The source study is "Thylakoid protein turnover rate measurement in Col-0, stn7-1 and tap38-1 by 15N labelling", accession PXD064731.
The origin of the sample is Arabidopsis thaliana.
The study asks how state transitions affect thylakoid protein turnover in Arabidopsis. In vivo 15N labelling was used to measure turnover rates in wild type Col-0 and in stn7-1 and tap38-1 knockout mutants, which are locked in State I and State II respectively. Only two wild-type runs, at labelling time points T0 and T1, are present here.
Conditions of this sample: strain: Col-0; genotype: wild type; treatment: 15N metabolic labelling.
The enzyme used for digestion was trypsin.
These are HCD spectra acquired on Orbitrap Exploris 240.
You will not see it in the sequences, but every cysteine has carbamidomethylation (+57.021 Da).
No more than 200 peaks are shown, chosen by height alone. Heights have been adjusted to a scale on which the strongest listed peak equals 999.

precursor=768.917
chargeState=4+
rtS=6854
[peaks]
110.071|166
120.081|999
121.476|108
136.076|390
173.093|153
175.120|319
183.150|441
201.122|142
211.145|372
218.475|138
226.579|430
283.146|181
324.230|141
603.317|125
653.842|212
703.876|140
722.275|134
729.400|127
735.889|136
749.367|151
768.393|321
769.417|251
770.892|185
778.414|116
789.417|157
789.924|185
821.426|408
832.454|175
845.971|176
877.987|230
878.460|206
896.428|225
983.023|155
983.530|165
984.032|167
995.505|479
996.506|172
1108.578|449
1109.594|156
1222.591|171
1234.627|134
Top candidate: FYSLHTFVLPLLTAVFM[+15.9949]LMHFLM[+15.9949]IR
Probability: 0.55
Other candidates: FYSLHTFVLPLLTAVFMLM[+15.9949]HFLM[+15.9949]IR, 0.30; something unlisted, 0.15
Too few site-determining ions to place the modification firmly.
Neutral mass: 3071.639 Da
Peak annotations for the first candidate:
  175.120 y1+
  832.454 y6+
  770.892 y12++
  821.426 y13++
  983.023 y16++
  749.367 b6+
  896.428 b7+
  995.505 b8+
  1108.578 b9+
  603.317 b10++
  789.417 y13-CH4SO++
  283.146 a2+
  173.093 TA internal
  183.150 LP-CO internal
  201.122 SL internal
  211.145 LP internal
  324.230 LPL internal
  110.071 immonium H
  120.081 immonium F
  136.076 immonium Y
  789.924 y13-CH4SO++ M+1
  983.530 y16++ M+1
  984.032 y16++ M+2
  996.506 b8+ M+1